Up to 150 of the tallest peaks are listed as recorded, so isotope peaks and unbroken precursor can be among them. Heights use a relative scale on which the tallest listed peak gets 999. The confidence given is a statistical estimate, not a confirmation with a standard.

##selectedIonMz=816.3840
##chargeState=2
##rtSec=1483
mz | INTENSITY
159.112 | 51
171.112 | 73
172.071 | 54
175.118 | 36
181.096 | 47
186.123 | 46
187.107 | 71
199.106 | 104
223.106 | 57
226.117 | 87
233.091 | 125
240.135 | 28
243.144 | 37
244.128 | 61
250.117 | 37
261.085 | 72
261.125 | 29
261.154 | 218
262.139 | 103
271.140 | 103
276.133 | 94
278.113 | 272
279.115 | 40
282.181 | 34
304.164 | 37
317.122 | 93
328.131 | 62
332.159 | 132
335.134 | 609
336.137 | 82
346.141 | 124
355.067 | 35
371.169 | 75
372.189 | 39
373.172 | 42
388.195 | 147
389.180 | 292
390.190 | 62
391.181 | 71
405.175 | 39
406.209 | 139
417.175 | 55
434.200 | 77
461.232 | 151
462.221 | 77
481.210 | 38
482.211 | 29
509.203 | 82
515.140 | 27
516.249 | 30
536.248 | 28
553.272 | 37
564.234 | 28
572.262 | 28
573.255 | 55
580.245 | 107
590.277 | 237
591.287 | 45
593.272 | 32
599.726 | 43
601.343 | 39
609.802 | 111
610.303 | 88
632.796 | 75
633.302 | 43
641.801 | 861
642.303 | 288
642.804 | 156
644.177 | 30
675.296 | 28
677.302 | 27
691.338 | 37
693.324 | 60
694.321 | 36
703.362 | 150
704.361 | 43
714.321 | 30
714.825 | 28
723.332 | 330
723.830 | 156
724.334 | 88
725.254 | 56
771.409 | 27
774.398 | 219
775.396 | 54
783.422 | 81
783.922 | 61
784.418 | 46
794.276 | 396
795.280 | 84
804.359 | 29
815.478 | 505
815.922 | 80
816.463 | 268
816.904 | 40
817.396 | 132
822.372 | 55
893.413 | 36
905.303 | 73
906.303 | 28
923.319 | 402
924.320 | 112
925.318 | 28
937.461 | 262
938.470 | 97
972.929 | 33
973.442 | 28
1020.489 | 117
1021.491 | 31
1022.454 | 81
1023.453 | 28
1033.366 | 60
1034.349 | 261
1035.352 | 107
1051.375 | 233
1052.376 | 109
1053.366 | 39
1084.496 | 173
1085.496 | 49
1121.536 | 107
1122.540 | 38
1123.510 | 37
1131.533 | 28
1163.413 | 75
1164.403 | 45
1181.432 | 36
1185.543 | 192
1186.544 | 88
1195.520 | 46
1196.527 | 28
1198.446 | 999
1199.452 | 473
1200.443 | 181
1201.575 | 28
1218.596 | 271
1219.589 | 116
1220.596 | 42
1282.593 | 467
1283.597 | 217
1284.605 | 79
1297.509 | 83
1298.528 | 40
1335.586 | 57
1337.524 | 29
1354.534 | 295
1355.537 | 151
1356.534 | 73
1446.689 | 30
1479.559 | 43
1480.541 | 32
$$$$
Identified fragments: 159.112: a2, 187.107: b2, 243.144: y2-H2O, 244.128: y2-NH3, 261.154: y2, 328.131: int(PTM(ox)-H2O), 332.159: b3-H2O, 346.141: int(PTM(ox)), 372.189: y3-H2O, 373.172: y3-NH3, 461.232: y4, 509.203: int(YPTM(ox)), 572.262: y5-H2O, 573.255: y5-NH3, 580.245: int(PTM(ox)YA), 590.277: y5, 593.272: y10²⁺, 609.802: y11-CH4SO²⁺, 610.303: y11-CH4SO²⁺ M+1, 632.796: y11-H2O²⁺, 633.302: y11-H2O²⁺ M+1, 641.801: y11²⁺, 642.303: y11²⁺ M+1, 642.804: y11²⁺ M+2, 677.302: b6-H2O, 691.338: y12-CH4SO²⁺, 693.324: int(PTM(ox)YAI), 694.321: int(PTM(ox)YAI) M+1, 703.362: y6, 704.361: y6 M+1, 714.321: y12-H2O²⁺, 714.825: y12-H2O²⁺ M+1, 723.332: y12²⁺, 723.830: y12²⁺ M+1, 724.334: y12²⁺ M+2, 774.398: y7, 775.396: y7 M+1, 937.461: y8, 938.470: y8 M+1, 1084.496: y9, 1085.496: y9 M+1, 1185.543: y10, 1186.544: y10 M+1, 1218.596: y11-CH4SO, 1219.589: y11-CH4SO M+1, 1220.596: y11-CH4SO M+2, 1282.593: y11, 1283.597: y11 M+1, 1284.605: y11 M+2
Rank 1: VSYPTM(ox)YAIEAENK (99%)
Chemical formula: C72H110N16O25S
Calculated monoisotopic mass: 1630.7549 Da
Matched intensity: 38%
Cleavages seen: 10 of 13
Order not shown by the fragments: V1-S2, A11-E12, N13-K14

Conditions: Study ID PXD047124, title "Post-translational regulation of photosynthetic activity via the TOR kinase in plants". The sample originates from Nicotiana benthamiana. Recorded for this sample: material: leaf; treatment: biotin labelling; extract: streptavidin enrichment of biotinylated proteins. Proteolysis was carried out with trypsin. Run on Q Exactive, fragmented with HCD.